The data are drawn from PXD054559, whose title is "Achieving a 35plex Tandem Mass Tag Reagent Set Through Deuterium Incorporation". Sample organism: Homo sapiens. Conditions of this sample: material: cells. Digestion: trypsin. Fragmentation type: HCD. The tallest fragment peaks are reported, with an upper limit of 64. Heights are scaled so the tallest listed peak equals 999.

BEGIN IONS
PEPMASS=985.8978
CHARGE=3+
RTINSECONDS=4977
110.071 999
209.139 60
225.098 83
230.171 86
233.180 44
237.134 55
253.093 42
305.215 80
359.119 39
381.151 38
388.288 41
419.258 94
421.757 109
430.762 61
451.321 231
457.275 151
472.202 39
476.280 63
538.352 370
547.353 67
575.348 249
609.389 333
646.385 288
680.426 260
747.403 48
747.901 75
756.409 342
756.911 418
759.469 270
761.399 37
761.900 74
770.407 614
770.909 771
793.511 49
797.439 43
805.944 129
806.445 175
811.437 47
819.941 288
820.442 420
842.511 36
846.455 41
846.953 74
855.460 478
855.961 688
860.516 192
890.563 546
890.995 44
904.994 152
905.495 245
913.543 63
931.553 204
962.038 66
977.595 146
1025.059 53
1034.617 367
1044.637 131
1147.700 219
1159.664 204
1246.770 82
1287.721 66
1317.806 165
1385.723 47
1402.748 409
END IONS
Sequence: (tmtpro)-NGVALTALDQDHVAVLGSPLAASK(tmtpro) (prob. 0.99)
Modifications: a TMTpro tag on the N-terminus and a TMTpro tag on K24; Elemental formula: C118[13C]14H221N31[15N]4O40; Explained intensity: 85%; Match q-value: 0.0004; Neutral mass: 2954.672 Da
Ions assigned:
451.321,y(1) +K(tmtpro)
538.352,y(2) +S
609.389,y(3) +A
680.426,y(4) +A
793.511,y(5) +L
890.563,y(6) +P
977.595,y(7) +S
1034.617,y(8) +G
1147.700,y(9) +L
1246.770,y(10) +V
1317.806,y(11) +A
419.258,b(1) +(tmtpro)-N
476.280,b(2) +G
575.348,b(3) +V
646.385,b(4) +A
759.469,b(5) +L
860.516,b(6) +T
931.553,b(7) +A
1044.637,b(8) +L
1159.664,b(9) +D
1287.721,b(10) +Q
1402.748,b(11) +D
770.407,b(12)++ +H
819.941,b(13)++ +V
855.460,b(14)++ +A
904.994,b(15)++ +V
842.511,b(6)-H2O
913.543,b(7)-H2O
1385.723,b(11)-NH3
761.399,b(12)-H2O++
761.900,b(12)-NH3++
811.437,b(13)-NH3++
846.455,b(14)-H2O++
846.953,b(14)-NH3++
1025.059,b(18)-NH3++
547.353,a(3)
209.139,HV-CO internal
225.098,DH-CO internal
237.134,HV internal
253.093,DH internal
359.119,DQD internal
381.151,QDH internal
472.202,LDQD internal
110.071,imm(H)
305.215,cleaved tag
770.909,b(12)++ 13C
820.442,b(13)++ 13C
855.961,b(14)++ 13C
905.495,b(15)++ 13C